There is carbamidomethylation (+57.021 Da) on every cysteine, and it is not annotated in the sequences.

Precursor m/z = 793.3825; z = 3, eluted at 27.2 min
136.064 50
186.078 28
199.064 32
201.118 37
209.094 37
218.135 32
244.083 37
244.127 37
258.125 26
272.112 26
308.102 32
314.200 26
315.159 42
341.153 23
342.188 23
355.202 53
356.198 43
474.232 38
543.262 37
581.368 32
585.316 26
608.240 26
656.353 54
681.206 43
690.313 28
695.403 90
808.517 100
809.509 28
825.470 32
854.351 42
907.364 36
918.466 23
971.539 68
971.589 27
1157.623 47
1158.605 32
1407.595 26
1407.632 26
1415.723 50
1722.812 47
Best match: AN(+0.98)GVSLIFCEEDAYLNILHAK (leaning, 80%)
Precursor neutral mass: 2377.126 Da
Ions assigned: [(244.127, "internal GVS"), (355.202, "y3+"), (581.368, "y5+"), (656.353, "b7+"), (695.403, "y6+"), (808.517, "y7+"), (918.466, "y15++"), (1157.623, "y10+"), (1407.595, "b13+"), (1415.723, "y12+"), (1722.812, "y14+")]

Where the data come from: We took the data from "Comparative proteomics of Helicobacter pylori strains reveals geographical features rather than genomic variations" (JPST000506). The protein sample was treated with trypsin for digestion.